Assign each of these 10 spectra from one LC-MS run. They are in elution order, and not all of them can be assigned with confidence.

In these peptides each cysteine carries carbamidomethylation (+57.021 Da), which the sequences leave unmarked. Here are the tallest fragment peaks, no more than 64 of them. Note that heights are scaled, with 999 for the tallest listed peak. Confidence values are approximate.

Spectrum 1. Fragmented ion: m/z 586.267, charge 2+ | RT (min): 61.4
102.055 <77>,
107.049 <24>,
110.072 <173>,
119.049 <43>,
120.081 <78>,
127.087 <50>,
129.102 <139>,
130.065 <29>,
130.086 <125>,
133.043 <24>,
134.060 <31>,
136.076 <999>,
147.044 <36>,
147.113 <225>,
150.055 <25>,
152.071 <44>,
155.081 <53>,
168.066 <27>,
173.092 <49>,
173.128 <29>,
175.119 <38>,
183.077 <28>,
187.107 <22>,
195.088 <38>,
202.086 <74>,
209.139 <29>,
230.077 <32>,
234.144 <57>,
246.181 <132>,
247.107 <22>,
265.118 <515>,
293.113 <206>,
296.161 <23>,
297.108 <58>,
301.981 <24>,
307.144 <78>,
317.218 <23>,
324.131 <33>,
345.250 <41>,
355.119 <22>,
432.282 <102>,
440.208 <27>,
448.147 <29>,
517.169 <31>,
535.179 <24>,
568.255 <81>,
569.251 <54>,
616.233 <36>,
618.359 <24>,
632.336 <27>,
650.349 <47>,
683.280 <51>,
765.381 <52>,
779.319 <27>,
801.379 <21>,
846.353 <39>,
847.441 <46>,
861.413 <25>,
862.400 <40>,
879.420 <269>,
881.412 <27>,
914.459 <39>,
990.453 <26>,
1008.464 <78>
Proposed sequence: YENDW[+31.9898]SVVK (good)
Share of listed intensity explained: 65%
Bond coverage: 8 of 8
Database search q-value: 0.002
Assigned peaks: 136.076: immonium Y, 265.118: a2, 879.420: y7, 147.113: y1, 293.113: b2, 129.102: y1-H2O, 246.181: y2, 130.086: y1-NH3, 432.282: y4, 1008.464: y8, 102.055: immonium E, 765.381: y6, 650.349: y5, 345.250: y3, 862.400: y7-NH3, 230.077: int. ND, 448.147: int. NDW[+31.9898], 632.336: y5-H2O, 990.453: y8-H2O, 861.413: y7-H2O, 535.179: int. NDW[+31.9898]S, 187.107: int. SV

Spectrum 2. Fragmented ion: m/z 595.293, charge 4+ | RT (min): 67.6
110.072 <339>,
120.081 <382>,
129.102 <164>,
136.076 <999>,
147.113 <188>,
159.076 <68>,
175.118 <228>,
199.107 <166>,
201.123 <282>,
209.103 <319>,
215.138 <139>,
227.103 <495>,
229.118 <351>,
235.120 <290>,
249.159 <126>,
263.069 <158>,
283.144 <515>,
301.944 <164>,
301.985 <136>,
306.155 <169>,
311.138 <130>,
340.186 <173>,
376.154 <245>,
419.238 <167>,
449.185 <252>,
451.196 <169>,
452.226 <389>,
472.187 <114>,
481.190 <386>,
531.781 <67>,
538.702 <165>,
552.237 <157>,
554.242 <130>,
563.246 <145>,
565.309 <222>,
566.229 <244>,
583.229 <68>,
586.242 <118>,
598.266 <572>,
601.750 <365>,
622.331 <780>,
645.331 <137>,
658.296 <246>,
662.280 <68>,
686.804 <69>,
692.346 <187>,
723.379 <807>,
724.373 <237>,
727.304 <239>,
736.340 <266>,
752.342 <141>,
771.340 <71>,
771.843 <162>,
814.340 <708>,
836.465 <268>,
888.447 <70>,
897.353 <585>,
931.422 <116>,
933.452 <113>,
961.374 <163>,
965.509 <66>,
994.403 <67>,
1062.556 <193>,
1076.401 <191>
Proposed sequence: AHADSHYDPHALPEITGINYR at M+1 (firm)
Share of listed intensity explained: 52%
Bond coverage: 13 of 20
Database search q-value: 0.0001
Assigned peaks: 136.076: immonium Y, 723.379: y6, 622.331: y5, 897.353: b8, 227.103: int. PE, 452.226: y3, 601.750: b11++, 110.072: immonium H, 209.103: b2, 235.120: int. PH, 836.465: y7, 449.185: b8++, 658.296: b12++, 566.229: b10++, 175.118: y1, 565.309: y4, 1062.556: y9, 340.186: int. LPE, 306.155: int. PHA, 419.238: int. PHAL, 199.107: int. PE-CO, 771.843: b14++ isotope, 215.138: int. IT, 771.340: b14++, 159.076: int. TG, 994.403: b9, 531.781: y9++, 965.509: y8

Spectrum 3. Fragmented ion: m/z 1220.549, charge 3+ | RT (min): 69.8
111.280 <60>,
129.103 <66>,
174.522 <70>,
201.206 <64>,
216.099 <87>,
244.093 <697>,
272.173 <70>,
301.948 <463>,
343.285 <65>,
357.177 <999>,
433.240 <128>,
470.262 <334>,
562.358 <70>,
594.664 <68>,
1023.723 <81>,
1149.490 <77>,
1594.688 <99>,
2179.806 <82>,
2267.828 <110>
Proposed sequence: NEILMQADSQADSQTDSDESKNEILM[+15.9949]QADSQAK at M+3 (tentative); or NEILM[+15.9949]QADSQADSQTDSDESKNEILMQADSQAK at M+3 (speculative)
Assigned peaks, taking the likeliest candidate: 357.177: b3, 244.093: b2, 470.262: b4, 433.240: y4, 216.099: a2, 129.103: y1-H2O

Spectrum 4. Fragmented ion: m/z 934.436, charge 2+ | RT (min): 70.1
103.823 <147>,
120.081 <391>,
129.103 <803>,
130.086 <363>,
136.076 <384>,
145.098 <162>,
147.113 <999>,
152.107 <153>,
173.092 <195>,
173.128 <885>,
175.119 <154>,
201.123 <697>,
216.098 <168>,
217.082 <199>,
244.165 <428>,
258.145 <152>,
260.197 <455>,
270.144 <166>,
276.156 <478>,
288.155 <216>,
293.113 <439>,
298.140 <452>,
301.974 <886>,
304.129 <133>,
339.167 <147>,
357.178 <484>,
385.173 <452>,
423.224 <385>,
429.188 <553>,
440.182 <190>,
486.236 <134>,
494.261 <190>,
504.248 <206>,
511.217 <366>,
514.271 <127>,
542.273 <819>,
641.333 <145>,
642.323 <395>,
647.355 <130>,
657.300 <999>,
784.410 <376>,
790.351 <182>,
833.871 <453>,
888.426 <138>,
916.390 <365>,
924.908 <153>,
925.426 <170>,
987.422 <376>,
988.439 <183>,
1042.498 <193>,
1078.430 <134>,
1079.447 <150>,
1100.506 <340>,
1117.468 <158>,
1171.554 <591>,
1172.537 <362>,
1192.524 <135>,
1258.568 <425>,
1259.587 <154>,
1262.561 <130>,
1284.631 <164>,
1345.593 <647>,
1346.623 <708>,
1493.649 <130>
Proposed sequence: SLSSFSSEEEHNSWIK at M+1 (firm)
Share of listed intensity explained: 40%
Bond coverage: 10 of 15
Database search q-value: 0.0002
Assigned peaks: 147.113: y1, 173.128: a2, 129.103: y1-H2O, 201.123: b2, 1345.593: y11, 1171.554: y9, 357.178: b4-H2O, 260.197: y2, 833.871: y14++, 1258.568: y10, 120.081: immonium F, 784.410: y6, 130.086: y1-NH3, 288.155: b3, 504.248: b5-H2O, 1042.498: y8, 790.351: y13++, 925.426: precursor-NH3++, 270.144: b3-H2O, 647.355: y5

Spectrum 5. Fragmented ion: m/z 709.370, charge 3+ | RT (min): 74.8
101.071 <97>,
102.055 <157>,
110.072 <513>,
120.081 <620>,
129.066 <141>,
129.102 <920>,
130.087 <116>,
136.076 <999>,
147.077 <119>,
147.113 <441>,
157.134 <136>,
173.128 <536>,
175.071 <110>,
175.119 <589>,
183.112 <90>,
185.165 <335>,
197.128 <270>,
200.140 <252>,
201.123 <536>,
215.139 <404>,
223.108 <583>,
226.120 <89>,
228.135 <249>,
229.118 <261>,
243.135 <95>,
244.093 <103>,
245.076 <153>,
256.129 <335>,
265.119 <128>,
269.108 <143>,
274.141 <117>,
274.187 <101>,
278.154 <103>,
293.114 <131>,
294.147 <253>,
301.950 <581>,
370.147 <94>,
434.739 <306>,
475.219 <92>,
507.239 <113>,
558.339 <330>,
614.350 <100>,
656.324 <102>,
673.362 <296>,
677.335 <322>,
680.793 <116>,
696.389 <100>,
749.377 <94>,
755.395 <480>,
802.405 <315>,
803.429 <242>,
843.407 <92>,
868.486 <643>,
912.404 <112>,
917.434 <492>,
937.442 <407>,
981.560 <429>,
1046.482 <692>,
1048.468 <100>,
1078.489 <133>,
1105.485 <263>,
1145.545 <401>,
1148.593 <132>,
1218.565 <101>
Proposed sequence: TAKPEEVLIVEDEN[+0.9840]GNIVR (firm)
Share of listed intensity explained: 30%
Bond coverage: 11 of 18
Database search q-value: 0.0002
Species: Arabidopsis thaliana
Assigned peaks: 1046.482: y9, 868.486: b8, 175.119: y1, 917.434: y8, 755.395: b7, 981.560: b9, 1145.545: y10, 558.339: y5, 802.405: y7, 434.739: b8++, 673.362: y6, 102.055: immonium E, 656.324: b6, 274.187: y2

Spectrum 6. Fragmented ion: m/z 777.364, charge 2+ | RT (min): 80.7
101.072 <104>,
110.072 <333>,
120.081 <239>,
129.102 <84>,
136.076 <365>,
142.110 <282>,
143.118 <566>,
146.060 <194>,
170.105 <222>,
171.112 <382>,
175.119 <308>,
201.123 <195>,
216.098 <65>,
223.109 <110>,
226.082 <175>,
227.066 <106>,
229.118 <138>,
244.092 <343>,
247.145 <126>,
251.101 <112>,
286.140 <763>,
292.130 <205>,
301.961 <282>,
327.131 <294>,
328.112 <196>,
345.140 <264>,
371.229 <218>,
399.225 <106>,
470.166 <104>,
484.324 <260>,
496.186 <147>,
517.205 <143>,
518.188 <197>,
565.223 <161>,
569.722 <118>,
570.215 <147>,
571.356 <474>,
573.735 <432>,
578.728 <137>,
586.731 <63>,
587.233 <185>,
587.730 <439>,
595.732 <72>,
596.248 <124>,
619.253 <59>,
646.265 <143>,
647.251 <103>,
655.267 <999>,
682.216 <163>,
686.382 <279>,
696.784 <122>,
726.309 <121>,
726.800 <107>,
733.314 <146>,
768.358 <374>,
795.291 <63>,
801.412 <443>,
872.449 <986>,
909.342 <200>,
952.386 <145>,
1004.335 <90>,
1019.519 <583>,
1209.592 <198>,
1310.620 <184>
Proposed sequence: QDTW[+3.9949]FADDSPVIR (good)
Share of listed intensity explained: 41%
Bond coverage: 9 of 12
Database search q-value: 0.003
Assigned peaks: 872.449: y8, 1019.519: y9, 571.356: y5, 801.412: y7, 768.358: precursor-H2O++, 244.092: b2, 175.119: y1, 327.131: b3-H2O, 686.382: y6, 345.140: b3, 484.324: y4, 120.081: immonium F, 292.130: int. TW[+3.9949], 1209.592: y10, 518.188: b4-NH3, 328.112: b3-NH3, 1310.620: y11, 226.082: b2-H2O, 517.205: b4-H2O, 227.066: b2-NH3, 101.072: a1, 216.098: a2

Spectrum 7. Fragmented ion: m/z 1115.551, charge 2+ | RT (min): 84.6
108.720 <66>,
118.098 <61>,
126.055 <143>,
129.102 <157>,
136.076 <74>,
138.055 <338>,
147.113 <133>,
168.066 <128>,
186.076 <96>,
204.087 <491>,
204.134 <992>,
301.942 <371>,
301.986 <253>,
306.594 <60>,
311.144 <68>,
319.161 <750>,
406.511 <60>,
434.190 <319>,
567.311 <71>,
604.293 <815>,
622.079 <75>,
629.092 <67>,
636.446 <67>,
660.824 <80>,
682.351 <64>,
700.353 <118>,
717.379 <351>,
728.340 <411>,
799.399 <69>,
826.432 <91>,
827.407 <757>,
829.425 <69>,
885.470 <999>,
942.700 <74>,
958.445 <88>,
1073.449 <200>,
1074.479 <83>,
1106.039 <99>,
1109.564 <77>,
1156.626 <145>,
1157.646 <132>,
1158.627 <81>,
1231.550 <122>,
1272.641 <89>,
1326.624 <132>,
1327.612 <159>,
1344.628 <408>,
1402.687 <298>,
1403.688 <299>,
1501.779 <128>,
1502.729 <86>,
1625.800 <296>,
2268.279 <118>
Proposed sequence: LYQDAHVMDGTLPAIGLDN[+0.9840]GK at M+1 (good)
Share of listed intensity explained: 68%
Bond coverage: 12 of 20
Assigned peaks: 885.470: y9, 204.134: y2, 604.293: y6, 827.407: b7, 319.161: y3, 728.340: b6, 1344.628: b12, 717.379: y7, 434.190: y4, 1403.688: y14 isotope, 1402.687: y14, 1625.800: b15, 1327.612: b12-NH3, 129.102: y1-H2O, 1156.626: y12, 147.113: y1, 1326.624: b12-H2O, 1231.550: b11, 700.353: y7-NH3, 1106.039: precursor-H2O++, 958.445: b8, 136.076: immonium Y, 567.311: int. PAIGLD

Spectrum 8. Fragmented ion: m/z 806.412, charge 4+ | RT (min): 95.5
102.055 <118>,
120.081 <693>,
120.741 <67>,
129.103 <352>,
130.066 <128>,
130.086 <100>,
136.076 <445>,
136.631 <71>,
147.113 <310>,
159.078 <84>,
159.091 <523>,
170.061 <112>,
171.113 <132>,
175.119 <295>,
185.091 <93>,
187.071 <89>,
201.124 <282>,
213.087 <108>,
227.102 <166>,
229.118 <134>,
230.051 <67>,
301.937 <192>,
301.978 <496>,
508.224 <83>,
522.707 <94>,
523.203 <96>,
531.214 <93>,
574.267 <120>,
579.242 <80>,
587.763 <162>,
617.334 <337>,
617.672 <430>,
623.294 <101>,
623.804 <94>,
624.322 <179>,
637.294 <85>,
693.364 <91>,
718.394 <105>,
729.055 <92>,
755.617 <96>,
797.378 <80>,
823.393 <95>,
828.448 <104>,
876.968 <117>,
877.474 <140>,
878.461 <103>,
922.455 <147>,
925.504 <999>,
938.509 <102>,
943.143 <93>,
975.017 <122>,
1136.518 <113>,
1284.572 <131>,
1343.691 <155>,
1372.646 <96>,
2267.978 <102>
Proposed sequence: WGSNAFHNM[+15.9949]LVVPPGSGIVHQVNLEYLAR at M+1 (fair); or W[+15.9949]GSNAFHNMLVVPPGSGIVHQVNLEYLAR at M+1 (speculative)
Species: Arabidopsis thaliana
Assigned peaks, taking the likeliest candidate: 925.504: y17++, 120.081: immonium F, 159.091: immonium W, 136.076: immonium Y, 617.672: y17+++ isotope, 617.334: y17+++, 175.119: y1, 587.763: b10++, 877.474: y16++ isotope, 171.113: int. GI, 975.017: y18++, 102.055: immonium E, 876.968: y16++, 828.448: y15++, 878.461: y7, 1372.646: b12, 522.707: b9-NH3++, 531.214: b9++, 637.294: b11++, 579.242: b10-NH3++

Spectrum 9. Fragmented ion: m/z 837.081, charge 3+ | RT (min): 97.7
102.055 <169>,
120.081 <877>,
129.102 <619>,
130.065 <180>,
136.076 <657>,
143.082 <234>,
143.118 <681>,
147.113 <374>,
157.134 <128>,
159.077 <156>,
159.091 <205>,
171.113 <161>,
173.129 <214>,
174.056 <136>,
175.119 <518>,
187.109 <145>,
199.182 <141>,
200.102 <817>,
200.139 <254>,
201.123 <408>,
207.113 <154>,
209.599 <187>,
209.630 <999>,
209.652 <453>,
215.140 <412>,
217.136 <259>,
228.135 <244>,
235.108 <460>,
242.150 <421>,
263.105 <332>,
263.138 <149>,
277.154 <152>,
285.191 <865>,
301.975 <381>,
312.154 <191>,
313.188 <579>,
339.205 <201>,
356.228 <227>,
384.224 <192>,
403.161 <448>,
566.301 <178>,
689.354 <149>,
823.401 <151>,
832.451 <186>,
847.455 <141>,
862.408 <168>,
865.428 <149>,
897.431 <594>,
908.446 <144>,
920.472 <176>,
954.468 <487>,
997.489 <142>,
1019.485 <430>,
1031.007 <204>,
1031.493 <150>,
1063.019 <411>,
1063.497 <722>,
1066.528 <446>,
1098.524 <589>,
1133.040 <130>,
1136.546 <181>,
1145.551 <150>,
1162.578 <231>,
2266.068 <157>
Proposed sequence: AAGLASMIAAM[+15.9949]RPDIDNIDEYVR at M+1 (good)
Share of listed intensity explained: 38%
Bond coverage: 10 of 22
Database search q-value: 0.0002
Assigned peaks: 285.191: a4, 200.102: b3, 136.076: immonium Y, 897.431: y15++, 1098.524: y19++, 313.188: b4, 175.119: y1, 1066.528: y19-CH4SO++, 1019.485: y17++, 242.150: int. AGL, 1063.019: y18++, 143.082: b2, 356.228: a5, 1031.007: y18-CH4SO++, 384.224: b5, 1136.546: y9, 566.301: y4, 102.055: immonium E, 865.428: y15-CH4SO++, 908.446: y7

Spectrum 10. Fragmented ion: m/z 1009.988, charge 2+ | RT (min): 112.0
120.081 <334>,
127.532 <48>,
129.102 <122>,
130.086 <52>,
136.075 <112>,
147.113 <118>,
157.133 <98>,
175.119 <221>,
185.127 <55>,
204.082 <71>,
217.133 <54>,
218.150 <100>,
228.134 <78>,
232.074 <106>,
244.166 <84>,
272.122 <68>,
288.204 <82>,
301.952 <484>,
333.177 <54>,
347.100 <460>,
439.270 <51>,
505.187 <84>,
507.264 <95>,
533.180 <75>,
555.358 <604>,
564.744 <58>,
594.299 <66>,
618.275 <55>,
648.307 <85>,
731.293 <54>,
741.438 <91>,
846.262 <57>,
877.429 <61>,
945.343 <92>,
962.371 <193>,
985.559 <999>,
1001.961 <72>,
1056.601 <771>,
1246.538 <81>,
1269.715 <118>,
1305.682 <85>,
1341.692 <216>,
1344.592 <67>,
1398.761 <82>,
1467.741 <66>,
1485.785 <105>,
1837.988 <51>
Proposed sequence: CADWSENVAPFWPAVIR at M+1 (firm)
Share of listed intensity explained: 63%
Bond coverage: 11 of 16
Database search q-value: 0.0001
Assigned peaks: 985.559: y8, 1056.601: y9, 555.358: y5, 347.100: b3, 120.081: immonium F, 175.119: y1, 962.371: b8, 1269.715: y11, 232.074: b2, 1485.785: y13, 945.343: b8-NH3, 741.438: y6, 505.187: a4, 288.204: y2, 1398.761: y12, 533.180: b4, 204.082: a2, 846.262: b7-NH3

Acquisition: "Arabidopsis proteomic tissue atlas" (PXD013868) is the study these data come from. In terms of species, the sample is from Arabidopsis thaliana. Tissues homogenized, trypsin digested; full proteome fractionated by hydrophilic strong anion exchange (24 fractions), phosphopeptides IMAC-enriched and basic RP fractionated; native SEC (Superose 6, 80 fractions); DDA on Q Exactive HF. Conditions of this sample: strain: Columbia-0; genotype: wild type. Proteolysis: trypsin. Peptides were fragmented with HCD and the spectra were recorded on Q Exactive HF.